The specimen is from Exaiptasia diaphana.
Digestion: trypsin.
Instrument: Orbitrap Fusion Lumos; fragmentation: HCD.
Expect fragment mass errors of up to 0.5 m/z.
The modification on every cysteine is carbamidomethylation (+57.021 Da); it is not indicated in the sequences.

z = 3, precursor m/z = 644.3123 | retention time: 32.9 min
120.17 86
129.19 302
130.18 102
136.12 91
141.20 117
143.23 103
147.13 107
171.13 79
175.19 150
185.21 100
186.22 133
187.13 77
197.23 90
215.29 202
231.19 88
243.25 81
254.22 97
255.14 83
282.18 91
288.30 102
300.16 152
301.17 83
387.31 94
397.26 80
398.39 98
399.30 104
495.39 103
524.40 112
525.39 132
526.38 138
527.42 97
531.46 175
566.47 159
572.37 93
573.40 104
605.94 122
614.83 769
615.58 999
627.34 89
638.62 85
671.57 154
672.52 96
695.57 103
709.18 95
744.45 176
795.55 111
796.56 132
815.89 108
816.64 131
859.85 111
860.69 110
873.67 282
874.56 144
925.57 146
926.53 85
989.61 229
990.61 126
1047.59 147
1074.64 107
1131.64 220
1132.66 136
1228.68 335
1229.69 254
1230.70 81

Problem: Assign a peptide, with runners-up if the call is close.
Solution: GAGSSTEIPGGGSEGYHVLR 0.99

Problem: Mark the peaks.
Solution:
ion	m/z
b2	129.19
immonium Y	136.12
y1	175.19
b3	186.22
y2	288.30
y3	387.31
y4	524.40
y11 2+	566.47
b7-H2O	572.37
y12 2+	614.83
parent-H2O 3+	638.62
y13 2+	671.57
b16-H2O 2+	695.57
y6	744.45
y17 2+ or y7	873.67
y10	1074.64
y11	1131.64
y11 iso1	1132.66
y12	1228.68
y12 iso1	1229.69

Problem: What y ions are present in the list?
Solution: y1, y2, y3, y4, y6, y10, y11, y12 and y13.

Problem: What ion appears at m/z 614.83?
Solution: Ion: y12 2+. m/z: 614.83. Corresponds to the last 12 residues (PGGGSEGYHVLR), charge 2+.